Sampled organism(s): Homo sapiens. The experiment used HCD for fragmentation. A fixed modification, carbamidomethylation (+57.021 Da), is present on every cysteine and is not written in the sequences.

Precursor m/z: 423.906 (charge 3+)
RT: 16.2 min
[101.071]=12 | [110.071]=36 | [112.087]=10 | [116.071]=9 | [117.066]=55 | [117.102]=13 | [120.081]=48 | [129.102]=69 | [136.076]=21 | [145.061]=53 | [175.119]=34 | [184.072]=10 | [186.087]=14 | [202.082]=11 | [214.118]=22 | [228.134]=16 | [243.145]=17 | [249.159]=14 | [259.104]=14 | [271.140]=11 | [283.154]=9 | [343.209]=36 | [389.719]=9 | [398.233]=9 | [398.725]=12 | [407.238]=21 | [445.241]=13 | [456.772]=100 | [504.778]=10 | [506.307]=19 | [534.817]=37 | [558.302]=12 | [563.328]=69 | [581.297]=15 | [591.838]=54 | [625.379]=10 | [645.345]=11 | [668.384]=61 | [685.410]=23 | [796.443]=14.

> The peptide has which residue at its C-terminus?
Arginine [R].

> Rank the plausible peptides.
SGGGVVQPGRSLR
Confidence in the match: very strong, 99%

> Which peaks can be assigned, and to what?
Imm-Q 101.071; Imm-R-NH3 112.087; a2 117.066; b2 145.061; y1 175.119; b3-H2O 184.072; b3 202.082; int GGV 214.118; int VQ 228.134; b4 259.104; int GGGV 271.140; y6++ 343.209; y7-H2O++ 398.233; y7-NH3++ 398.725; y7++ 407.238; y8++ 456.772; y9++ 506.307; y10++ 534.817; y11++ 563.328; y12++ 591.838; y6-NH3 668.384; y6 685.410; y7-NH3 796.443